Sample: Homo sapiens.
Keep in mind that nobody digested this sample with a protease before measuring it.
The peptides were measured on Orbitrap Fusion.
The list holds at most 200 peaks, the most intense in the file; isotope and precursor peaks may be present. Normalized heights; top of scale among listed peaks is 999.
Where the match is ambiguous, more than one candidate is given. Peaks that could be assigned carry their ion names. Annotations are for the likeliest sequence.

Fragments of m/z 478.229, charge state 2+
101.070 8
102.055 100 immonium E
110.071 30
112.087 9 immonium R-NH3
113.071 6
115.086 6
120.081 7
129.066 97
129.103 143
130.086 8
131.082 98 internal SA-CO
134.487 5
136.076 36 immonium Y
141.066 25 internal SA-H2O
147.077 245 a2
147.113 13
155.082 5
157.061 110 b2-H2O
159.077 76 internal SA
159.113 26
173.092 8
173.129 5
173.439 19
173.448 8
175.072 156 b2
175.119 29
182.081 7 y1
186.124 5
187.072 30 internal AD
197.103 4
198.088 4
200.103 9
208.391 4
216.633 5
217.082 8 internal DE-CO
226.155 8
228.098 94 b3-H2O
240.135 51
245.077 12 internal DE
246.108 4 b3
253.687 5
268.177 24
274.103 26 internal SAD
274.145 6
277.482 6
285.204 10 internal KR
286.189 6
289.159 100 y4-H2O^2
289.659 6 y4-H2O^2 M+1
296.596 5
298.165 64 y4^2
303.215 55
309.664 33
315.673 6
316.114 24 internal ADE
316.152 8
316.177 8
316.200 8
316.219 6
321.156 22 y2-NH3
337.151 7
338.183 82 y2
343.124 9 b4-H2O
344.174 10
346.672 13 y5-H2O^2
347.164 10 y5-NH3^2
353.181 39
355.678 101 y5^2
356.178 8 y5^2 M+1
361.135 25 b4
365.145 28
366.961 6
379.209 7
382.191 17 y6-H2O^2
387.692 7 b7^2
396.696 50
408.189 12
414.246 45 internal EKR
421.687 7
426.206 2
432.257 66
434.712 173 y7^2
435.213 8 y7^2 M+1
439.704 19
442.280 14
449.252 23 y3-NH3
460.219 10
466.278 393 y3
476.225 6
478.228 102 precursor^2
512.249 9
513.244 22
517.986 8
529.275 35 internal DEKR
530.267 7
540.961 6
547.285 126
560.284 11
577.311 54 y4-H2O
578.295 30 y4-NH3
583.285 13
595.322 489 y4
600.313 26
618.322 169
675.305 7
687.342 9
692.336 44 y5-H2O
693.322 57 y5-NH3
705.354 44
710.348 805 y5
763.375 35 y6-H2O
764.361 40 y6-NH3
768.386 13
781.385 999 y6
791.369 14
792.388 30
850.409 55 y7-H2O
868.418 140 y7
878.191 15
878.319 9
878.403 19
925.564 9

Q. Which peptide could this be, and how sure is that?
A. SSADEKRY
Reliability: firm

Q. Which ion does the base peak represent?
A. m/z 781.385 corresponds to y6, i.e. the last 6 residues (ADEKRY), charge 1+.

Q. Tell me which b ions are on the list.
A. b2, b3, b4 and b7.

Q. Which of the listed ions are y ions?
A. y1, y2, y3, y4, y5, y6 and y7.